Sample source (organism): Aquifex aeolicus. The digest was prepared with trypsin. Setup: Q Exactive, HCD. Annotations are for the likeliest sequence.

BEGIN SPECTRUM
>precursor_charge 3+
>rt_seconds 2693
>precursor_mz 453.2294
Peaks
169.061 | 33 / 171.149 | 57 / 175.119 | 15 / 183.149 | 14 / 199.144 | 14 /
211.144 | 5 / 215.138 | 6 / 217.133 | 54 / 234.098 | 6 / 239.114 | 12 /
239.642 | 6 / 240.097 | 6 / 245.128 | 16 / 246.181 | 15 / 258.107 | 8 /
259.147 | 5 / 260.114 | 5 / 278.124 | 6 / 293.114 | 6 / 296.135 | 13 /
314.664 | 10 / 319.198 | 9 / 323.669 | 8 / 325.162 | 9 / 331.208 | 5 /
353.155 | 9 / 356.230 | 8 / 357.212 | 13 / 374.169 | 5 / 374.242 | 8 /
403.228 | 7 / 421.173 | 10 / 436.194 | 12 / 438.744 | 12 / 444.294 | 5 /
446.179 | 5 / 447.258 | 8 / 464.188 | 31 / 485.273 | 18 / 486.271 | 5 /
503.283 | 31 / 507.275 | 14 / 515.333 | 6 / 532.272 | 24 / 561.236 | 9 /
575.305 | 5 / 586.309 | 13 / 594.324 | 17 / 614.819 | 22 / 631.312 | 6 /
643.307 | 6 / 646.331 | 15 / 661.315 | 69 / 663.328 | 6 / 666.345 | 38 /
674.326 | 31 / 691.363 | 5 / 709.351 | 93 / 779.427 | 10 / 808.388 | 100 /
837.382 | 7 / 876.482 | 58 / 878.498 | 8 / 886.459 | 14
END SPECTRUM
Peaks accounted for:
876.48 y7+
666.35 y5+
169.06 b2-H2O+
503.28 y4+
464.19 b5-H2O+
674.33 b7-H2O+
614.82 y11++
485.27 y4-H2O+
246.18 y2+
507.28 y8++
586.31 y10++
357.21 y3-NH3+
296.14 GTH internal
438.74 y7++
421.17 YEQ internal
779.43 y6+
353.16 GGTH internal
325.16 y5-NH3++
561.24 b6-H2O+
374.24 y3+
356.23 y3-H2O+
837.38 b8-H2O+
631.31 PLYEQ internal
278.12 GTH-H2O internal
Match: EGGTHPLYEQVK
Posterior probability: 99%
Also possible: none close
Modified residues: none; Theoretical neutral mass: 1356.6674 Da; Error: -0.7 ppm; Share of listed intensity explained: 38%; Backbone bonds with an ion: 9 of 11; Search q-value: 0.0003